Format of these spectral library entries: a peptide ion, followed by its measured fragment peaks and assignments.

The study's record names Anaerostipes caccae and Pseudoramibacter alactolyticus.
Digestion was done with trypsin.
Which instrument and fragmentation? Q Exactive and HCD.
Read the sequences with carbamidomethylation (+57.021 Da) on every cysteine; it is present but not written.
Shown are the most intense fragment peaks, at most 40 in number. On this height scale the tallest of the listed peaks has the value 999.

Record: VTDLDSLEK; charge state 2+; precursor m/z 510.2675
72.081 [999] imm V
74.061 [95] imm T
84.081 [584] imm K-NH3
86.097 [711] imm L/I
87.056 [61]
101.071 [59]
101.108 [53] imm K
102.055 [105] imm E
104.053 [58]
110.072 [89]
120.081 [85]
128.107 [115]
129.102 [411] y1-H2O
130.086 [145] y1-NH3
136.076 [86]
143.118 [113]
147.113 [205] y1
157.134 [71]
167.082 [52]
171.113 [68]
173.129 [273] a2
175.119 [76]
183.113 [61] b2-H2O
185.129 [53]
201.124 [155] b2
244.166 [58]
246.127 [147]
258.145 [73] y2-H2O
276.155 [90] y2
446.260 [72]
476.269 [63] y4
501.782 [92]
520.271 [74]
633.354 [78]
704.379 [90] y6
746.435 [73]
819.409 [178] y7
836.384 [64]
891.491 [190]
920.459 [183] y8
Conf.: confident

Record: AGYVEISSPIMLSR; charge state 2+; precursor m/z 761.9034
110.072 [246]
120.081 [217]
129.102 [353]
136.076 [999] imm Y
147.113 [144]
171.076 [62]
175.119 [138] y1
183.114 [75] internal IS-H2O
187.144 [79]
199.180 [131]
201.124 [63] internal IS
215.140 [62]
221.092 [76] internal GY
226.119 [73]
227.103 [91]
227.174 [83]
229.119 [184] internal VE
235.145 [119]
244.130 [65]
292.130 [531] b3
363.202 [152] a4
391.197 [89] b4
421.171 [73]
492.245 [109] a5
506.267 [94]
520.242 [123] b5
699.395 [67] y6-NH3
716.411 [280] y6
740.370 [93]
803.448 [242] y7
890.480 [930] y8
891.465 [191]
947.456 [113]
1003.565 [558] y9
1004.549 [181]
1114.551 [66]
1117.556 [59]
1132.606 [807] y10
1134.590 [76]
1231.644 [142]
Conf.: confident

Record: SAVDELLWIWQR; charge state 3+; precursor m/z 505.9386
109.065 [104]
115.076 [152]
123.081 [203]
130.065 [217]
131.081 [333] a2
132.081 [144]
135.345 [102]
137.097 [132]
139.076 [141]
141.102 [161]
144.566 [98]
155.070 [127]
159.078 [202] b2
159.092 [849] imm W
169.086 [177]
175.120 [265] y1
183.100 [132]
187.086 [134]
211.096 [98]
211.610 [104]
215.104 [162] internal VD
245.077 [252] internal DE
272.175 [165] internal LW-CO
284.085 [93]
300.172 [91] internal LW
303.177 [135] y2
321.383 [102]
344.142 [185]
358.157 [176]
401.982 [133]
471.245 [123] y3-H2O
489.257 [999] y3
502.213 [109] b5
602.339 [706] y4
788.421 [522] y5
913.270 [111]
Conf.: confident